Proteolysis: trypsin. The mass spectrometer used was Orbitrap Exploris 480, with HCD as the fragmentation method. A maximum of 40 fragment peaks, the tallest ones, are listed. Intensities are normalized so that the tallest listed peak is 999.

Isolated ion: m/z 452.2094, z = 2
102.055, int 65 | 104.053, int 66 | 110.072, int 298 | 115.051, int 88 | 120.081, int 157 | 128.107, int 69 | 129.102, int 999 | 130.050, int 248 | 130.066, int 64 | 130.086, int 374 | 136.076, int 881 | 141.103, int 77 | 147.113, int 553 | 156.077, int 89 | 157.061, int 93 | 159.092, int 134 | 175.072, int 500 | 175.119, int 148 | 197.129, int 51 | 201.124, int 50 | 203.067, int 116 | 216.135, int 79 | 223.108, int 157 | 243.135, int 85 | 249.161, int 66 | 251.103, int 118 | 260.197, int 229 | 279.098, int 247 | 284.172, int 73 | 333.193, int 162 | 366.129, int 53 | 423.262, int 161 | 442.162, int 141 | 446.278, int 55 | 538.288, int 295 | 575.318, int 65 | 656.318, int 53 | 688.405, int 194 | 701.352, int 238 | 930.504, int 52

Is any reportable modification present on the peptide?
Modifications to report: none.

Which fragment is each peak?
[(129.102, "y1-H2O"), (136.076, "Y immonium"), (147.113, "y1"), (175.072, "a2"), (130.086, "y1-NH3"), (538.288, "y4"), (279.098, "internal YD"), (701.352, "y5"), (260.197, "y2"), (423.262, "y3"), (223.108, "internal SY-CO"), (442.162, "internal YDY"), (251.103, "internal SY"), (203.067, "b2"), (366.129, "b3")]

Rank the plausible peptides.
DSYDYLK
Confidence: very high, 99%